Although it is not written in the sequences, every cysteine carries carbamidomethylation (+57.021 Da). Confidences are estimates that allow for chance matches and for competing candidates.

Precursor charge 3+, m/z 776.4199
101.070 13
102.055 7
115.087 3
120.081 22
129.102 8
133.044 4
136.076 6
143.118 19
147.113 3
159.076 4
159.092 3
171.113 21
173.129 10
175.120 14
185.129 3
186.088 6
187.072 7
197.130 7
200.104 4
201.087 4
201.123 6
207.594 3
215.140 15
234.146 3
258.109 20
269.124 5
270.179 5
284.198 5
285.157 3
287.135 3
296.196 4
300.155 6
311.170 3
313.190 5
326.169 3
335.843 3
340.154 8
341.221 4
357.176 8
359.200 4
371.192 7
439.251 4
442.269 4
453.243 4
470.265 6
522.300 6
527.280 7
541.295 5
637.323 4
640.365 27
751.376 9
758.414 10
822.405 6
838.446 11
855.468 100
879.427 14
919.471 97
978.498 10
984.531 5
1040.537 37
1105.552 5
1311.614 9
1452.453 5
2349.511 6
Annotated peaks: 175.120 = y1, 822.405 = y7, 919.471 = y8, 171.113 = b2, 300.155 = b3, 371.192 = b4, 470.265 = b5, 527.280 = b6, 640.365 = b7, 758.414 = y7-CH4SO, 855.468 = y8-CH4SO, 143.118 = a2, 442.269 = a5, 258.109 = int. GEA, 269.124 = int. AQS-H2O, 270.179 = int. VGI, 284.198 = int. GII, 287.135 = int. AQS, 341.221 = int. AVGI, 357.176 = int. GEAV, 101.070 = Q immonium, 102.055 = E immonium
First choice: IGEAVGIIAAQSIGQPGTQLTM(ox)R [0.90]
PTMs: oxidation on M22 | Molecular formula: C99H171N29O33S | Theoretical neutral mass: 2326.2315 Da | Error: +2.7 ppm | Matched intensity: 57% | Cleavages seen: 9 of 22 | Measured neutral mass: 2326.238 Da | Order not shown by the fragments: I1-G2, I8-Q15, G17-M22
Another precursor seems to contribute: EIDAFVQNDFSLR, charge 2, m/z 777.38; its peaks: 522.300 = y4, 751.376 = y6, 879.427 = y7, 978.498 = y8

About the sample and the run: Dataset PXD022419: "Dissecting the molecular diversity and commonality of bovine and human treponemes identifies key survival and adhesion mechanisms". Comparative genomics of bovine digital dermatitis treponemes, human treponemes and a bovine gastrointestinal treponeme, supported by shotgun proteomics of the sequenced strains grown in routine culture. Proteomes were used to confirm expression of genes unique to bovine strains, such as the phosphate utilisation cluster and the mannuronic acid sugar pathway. Sample details: organism: Treponema pedis; material: cell pellet. Protein cleavage by trypsin. The experiment used Q Exactive as its mass spectrometer.